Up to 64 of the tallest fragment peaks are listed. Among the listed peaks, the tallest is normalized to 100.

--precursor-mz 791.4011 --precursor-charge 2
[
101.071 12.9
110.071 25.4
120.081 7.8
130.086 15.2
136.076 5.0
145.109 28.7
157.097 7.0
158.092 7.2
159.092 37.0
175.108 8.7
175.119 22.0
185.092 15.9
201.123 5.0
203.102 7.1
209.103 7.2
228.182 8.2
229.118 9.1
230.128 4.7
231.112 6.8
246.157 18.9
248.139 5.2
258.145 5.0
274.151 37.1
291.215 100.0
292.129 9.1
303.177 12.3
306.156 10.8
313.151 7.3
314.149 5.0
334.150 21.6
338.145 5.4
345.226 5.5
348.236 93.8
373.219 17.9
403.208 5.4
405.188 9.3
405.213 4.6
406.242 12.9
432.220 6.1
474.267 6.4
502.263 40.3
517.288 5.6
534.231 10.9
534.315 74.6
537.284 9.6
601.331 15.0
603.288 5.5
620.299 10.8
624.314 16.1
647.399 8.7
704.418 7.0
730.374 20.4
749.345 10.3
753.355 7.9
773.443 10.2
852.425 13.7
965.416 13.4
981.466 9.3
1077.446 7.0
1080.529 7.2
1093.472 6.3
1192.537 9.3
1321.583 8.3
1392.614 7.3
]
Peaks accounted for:
m/z 291.215: y1+ +K(+144.10)
m/z 406.242: y2+ +D
m/z 537.284: y3+ +M
m/z 624.314: y4+ +S
m/z 753.355: y5+ +E
m/z 852.425: y6+ +V
m/z 981.466: y7+ +E
m/z 1080.529: y8+ +V
m/z 274.151: b1+ +(+144.10)-E
m/z 373.219: b2+ +V
m/z 502.263: b3+ +E
m/z 601.331: b4+ +V
m/z 730.374: b5+ +E
m/z 246.157: a1+
m/z 345.226: a2+
m/z 474.267: a3+
m/z 145.109: cleaved tag
Top candidate: (+144.10)-EVEVEVESMDK(+144.10) [99%]
PTMs: an iTRAQ 4-plex tag on the N-terminus and an iTRAQ 4-plex tag on K11
Mass error: +1.8 ppm
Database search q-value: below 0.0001
Source protein: Staphylococcal nuclease domain-containing protein 1 (Snd1, Q78PY7)
Location: 593-603
Precursor neutral mass: 1580.788 Da

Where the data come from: Source species: Mus musculus. Experimental condition: material: sperm; itraq mix: Cmtm4 knockout and wild type. Cleaved with trypsin. Spectra were acquired on Q Exactive.